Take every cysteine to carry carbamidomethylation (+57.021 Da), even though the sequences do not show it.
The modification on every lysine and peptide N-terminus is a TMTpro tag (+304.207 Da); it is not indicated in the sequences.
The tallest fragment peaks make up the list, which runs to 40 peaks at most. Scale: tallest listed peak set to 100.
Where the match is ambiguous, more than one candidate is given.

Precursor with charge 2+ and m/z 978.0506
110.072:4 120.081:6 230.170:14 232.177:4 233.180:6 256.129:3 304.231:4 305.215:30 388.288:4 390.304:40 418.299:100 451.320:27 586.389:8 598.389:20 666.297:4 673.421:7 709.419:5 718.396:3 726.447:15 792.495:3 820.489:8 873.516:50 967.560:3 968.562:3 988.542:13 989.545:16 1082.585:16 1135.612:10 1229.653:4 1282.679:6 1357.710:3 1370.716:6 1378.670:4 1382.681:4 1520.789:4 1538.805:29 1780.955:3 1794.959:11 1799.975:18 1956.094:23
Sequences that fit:
* LPASFFN[+0.9840]FQFK (very strong)
Calculated monoisotopic mass: 1954.0850 Da | Mass error: +0.9 ppm | Bond coverage: 9 of 10 | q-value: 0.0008 | Protein: mRNA(cytosine(6666)) deaminase (APOBEC2, A0A9F2QAQ6) | Species: Python bivittatus | Neutral mass: 1954.087 Da
Peak labels:
* 418.299 = b(1)
* 873.516 = y(4)
* 390.304 = a(1)
* 305.215 = cleaved tag
* 451.320 = y(1)
* 598.389 = y(2)
* 1082.585 = b(7)
* 989.545 = y(5) M+1
* 726.447 = y(3)
* 988.542 = y(5)
* 1135.612 = y(6)
* 820.489 = b(5)
* 586.389 = b(3)
* 673.421 = b(4)
* 120.081 = imm(F)
* 1282.679 = y(7)
* 709.419 = y(3)-NH3
* 1229.653 = b(8)
* 1520.789 = y(10)-NH3
* 968.562 = b(6) M+1
* 967.560 = b(6)
* 1357.710 = b(9)
* 256.129 = internal PAS
* 792.495 = a(5)

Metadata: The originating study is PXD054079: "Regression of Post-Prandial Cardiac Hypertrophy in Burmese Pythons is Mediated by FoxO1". The biological material was derived from Python bivittatus. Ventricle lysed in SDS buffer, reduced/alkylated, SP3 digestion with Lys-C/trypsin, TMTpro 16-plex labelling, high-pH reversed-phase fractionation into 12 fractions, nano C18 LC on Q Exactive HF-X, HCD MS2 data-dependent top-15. Digested with trypsin. The measurements were made on Q Exactive HF-X. Fragment peaks have been charge-reduced to 1+ wherever their charge could be determined.